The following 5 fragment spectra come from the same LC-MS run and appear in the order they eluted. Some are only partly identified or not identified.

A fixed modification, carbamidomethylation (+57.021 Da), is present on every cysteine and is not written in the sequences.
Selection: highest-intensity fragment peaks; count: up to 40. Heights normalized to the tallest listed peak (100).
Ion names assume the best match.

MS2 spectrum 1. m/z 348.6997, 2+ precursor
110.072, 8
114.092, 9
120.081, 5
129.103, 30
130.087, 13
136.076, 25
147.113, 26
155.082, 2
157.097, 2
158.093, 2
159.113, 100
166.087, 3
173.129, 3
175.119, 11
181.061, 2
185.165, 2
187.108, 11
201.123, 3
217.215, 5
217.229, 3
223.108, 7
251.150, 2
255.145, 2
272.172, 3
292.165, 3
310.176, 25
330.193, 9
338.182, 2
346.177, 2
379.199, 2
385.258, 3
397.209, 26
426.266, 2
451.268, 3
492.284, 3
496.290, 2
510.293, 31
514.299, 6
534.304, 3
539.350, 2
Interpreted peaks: none
Best candidate: no reliable match

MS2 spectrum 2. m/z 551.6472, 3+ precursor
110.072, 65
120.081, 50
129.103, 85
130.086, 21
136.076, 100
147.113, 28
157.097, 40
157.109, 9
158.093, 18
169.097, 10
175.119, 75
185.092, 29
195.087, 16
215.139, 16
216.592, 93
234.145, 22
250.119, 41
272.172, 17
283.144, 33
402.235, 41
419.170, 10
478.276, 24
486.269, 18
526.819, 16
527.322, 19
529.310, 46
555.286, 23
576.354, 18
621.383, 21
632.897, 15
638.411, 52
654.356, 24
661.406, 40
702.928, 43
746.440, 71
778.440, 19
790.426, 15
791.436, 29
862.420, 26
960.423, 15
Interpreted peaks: y1 175.119, y14-CH4SO^2 746.440, y5 638.411, a2 157.097, y12^2 661.406, b2 185.092, y5-NH3 621.383, y9^2+i 527.322, y14^2 778.440, y1-NH3 158.093, y10^2 576.354, y2 272.172, y9^2 526.819, y11^2 632.897, y1-H2O 157.109
Best candidate: PSM(+15.99)GLVANTKPIRPR (good)

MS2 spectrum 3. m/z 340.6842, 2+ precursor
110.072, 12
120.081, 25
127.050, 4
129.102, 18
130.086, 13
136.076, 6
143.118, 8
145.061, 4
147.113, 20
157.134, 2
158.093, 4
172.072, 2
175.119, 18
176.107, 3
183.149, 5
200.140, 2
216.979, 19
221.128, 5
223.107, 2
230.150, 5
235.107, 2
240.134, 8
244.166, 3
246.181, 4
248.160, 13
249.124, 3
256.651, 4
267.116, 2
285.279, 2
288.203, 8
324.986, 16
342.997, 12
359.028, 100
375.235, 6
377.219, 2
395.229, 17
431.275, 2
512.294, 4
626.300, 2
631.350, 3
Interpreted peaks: none
Best candidate: not identified

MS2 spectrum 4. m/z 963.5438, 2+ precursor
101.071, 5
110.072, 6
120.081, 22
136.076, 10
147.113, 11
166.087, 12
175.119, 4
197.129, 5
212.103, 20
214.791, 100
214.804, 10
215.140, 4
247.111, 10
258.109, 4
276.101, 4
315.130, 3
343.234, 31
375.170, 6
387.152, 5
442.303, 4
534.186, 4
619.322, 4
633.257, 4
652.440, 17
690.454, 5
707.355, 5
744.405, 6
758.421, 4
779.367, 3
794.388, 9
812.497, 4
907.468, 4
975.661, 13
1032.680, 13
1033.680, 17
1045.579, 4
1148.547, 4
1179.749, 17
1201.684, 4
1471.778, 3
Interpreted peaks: none
Best candidate: unknown

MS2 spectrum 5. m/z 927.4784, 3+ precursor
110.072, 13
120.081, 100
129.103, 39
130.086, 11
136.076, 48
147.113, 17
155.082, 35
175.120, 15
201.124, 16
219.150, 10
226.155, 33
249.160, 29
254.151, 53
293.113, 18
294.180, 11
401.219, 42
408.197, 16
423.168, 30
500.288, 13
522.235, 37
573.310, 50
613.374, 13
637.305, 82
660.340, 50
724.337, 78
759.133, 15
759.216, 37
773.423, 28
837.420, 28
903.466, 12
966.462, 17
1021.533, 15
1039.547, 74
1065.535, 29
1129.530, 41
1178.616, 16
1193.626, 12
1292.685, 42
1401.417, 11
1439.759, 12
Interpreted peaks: none
Best candidate: unidentified

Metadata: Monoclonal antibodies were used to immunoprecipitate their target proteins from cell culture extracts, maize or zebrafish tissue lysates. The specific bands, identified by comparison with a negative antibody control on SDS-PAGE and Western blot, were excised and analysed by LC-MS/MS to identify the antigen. Antibody cross-linked to CNBr-activated Sepharose 4B, pull-down from membrane or nuclear extracts; target band excised from Coomassie-stained SDS-PAGE, in-gel digested; LC-MS/MS on Q Exactive or LTQ Orbitrap Velos. Digestion of the proteins employed trypsin. Dissociation method: HCD.